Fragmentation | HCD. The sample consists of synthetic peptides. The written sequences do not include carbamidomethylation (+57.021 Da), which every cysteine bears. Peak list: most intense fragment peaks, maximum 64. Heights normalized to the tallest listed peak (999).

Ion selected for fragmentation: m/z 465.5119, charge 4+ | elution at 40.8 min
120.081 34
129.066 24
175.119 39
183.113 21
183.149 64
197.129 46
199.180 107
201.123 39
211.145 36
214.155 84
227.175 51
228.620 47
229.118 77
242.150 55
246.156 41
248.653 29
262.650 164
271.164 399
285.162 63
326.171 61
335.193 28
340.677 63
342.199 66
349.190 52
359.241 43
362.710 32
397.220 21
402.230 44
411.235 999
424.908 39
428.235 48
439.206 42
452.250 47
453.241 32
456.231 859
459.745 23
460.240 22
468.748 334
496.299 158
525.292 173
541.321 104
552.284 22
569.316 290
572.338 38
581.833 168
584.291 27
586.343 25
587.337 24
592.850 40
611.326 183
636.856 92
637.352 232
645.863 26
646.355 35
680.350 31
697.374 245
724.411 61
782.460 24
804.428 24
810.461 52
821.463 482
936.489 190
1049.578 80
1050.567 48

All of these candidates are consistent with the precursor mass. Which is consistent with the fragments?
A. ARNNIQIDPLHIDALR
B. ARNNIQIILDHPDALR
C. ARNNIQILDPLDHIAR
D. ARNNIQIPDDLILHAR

Result: C, ARNNIQILDPLDHIAR. A count of matched b and y ions gives 16 for A, 15 for B, 23 for C and 15 for D.

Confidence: near certain
Annotation:
175.119	y1+
246.156	y2+
359.241	y3+
496.299	y4+
248.653	y4++
611.326	y5+
724.411	y6+
362.710	y6++
821.463	y7+
411.235	y7++
936.489	y8+
468.748	y8++
1049.578	y9+
525.292	y9++
581.833	y10++
645.863	y11++
456.231	b4+
228.620	b4++
569.316	b5+
285.162	b5++
697.374	b6+
349.190	b6++
810.461	b7+
402.230	y7-H2O++
459.745	y8-H2O++
460.240	y8-NH3++
636.856	y11-H2O++
637.352	y11-NH3++
439.206	b4-NH3+
552.284	b5-NH3+
680.350	b6-NH3+
340.677	b6-NH3++
397.220	b7-NH3++
428.235	a4+
541.321	a5+
782.460	a7+
183.149	int PL-CO
199.180	int IL-CO
201.123	int LD-CO
211.145	int PL
214.155	int IQ-CO
227.175	int IL
229.118	int LD
242.150	int IQ
326.171	int LDP